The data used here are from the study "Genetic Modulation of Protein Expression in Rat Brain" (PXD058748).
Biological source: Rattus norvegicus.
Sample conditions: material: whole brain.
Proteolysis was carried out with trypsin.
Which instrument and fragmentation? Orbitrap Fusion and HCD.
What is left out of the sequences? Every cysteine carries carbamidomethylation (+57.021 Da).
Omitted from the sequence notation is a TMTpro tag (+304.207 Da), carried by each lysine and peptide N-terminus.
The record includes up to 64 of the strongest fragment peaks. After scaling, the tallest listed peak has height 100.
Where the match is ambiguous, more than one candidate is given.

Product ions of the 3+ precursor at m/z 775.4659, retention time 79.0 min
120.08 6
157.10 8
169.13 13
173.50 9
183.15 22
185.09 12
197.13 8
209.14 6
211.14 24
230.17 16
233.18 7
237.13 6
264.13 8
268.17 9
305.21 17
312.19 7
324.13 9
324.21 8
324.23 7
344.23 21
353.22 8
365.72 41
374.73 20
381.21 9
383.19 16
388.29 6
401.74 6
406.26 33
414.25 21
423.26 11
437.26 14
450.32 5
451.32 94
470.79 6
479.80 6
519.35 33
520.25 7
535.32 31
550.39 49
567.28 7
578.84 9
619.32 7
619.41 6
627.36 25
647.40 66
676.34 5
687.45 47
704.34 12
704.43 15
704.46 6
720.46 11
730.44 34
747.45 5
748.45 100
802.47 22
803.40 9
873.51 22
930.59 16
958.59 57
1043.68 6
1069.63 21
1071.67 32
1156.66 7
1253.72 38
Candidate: TLQTPLLPSPVADHVK [secure, 99%]
Modified residues: only the fixed ones | Monoisotopic mass: 2323.3761 Da | Mass error: -0.1 ppm | Bond coverage: 13 of 15 | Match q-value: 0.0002 | Observed mass: 2323.376 Da | Residues whose order the peaks leave open: P5-L6, P10-V11
Peak labels: 157.10 int(PS-28), 169.13 int(PV-28), 183.15 int(PL-28), 185.09 int(PS), 197.13 int(PV), 209.14 int(HV-28), 211.14 int(PL), 237.13 int(HV), 268.17 int(PVA), 305.21 cleaved tag, 312.19 int(TPL), 324.13 int(ADH), 324.23 int(PLL), 344.23 y3^2, 381.21 int(PSPV), 383.19 int(PVAD), 401.74 y4^2, 406.26 b1, 437.26 y5^2, 451.32 y1, 519.35 b2, 520.25 int(PVADH), 535.32 y7^2, 550.39 y2, 567.28 int(PSPVAD), 578.84 y8^2, 619.32 int(PVADHV), 619.41 a3, 627.36 y9^2, 647.40 b3, 687.45 y3, 720.46 a4, 730.44 b4-18, 748.45 b4, 802.47 y4, 873.51 y5, 930.59 a6, 958.59 b6, 1043.68 a7, 1069.63 y7, 1071.67 b7, 1156.66 y8, 1253.72 y9